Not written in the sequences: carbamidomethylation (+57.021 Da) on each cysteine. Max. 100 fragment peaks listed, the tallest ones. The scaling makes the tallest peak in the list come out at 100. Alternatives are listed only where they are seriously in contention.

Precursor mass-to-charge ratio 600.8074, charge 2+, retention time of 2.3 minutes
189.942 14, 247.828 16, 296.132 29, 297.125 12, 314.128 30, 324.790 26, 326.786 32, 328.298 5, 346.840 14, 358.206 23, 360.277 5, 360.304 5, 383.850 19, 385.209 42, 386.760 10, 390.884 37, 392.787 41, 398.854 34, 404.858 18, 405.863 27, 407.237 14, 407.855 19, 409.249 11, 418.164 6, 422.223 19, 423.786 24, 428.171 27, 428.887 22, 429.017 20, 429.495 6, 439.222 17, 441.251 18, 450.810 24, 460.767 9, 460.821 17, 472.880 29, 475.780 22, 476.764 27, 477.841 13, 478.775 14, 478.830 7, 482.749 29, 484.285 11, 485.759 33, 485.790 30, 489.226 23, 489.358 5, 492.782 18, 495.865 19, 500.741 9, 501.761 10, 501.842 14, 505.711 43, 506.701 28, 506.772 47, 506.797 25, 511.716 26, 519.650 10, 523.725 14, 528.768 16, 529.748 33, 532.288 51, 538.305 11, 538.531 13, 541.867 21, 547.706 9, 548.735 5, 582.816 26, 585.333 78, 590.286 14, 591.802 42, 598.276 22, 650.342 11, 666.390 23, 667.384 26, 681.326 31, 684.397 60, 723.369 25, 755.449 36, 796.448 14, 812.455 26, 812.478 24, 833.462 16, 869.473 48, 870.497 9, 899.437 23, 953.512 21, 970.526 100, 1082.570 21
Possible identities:
1. ETTGGAVTVTHK | good, 90%
Precursor error: -12.0 ppm; Source protein: Transportin-3 (TNPO3, A5D7C4); Taxon: Bos taurus; Neutral mass: 1199.600 Da; Order taken from the database: E1-T2, V9-K12
Peak assignments: b3-H2O = 314.128, b5-H2O = 428.171, y10-H2O++ = 476.764, y4 = 484.285, y10++ = 485.759, y5 = 585.333, p-H2O++ = 591.802, b7-H2O = 598.276, y6-H2O = 666.390, y6-NH3 = 667.384, y6 = 684.397, y7 = 755.449, y8 = 812.455, y9 = 869.473, b10-H2O = 899.437, y10-NH3 = 953.512, y10 = 970.526

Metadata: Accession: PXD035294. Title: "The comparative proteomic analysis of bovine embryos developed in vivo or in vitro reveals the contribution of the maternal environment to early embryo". The sample was taken from Bos taurus. Conditions of this sample: material: pool of 4 embryos; time: blastocyst. Digested with trypsin. These spectra were measured on timsTOF.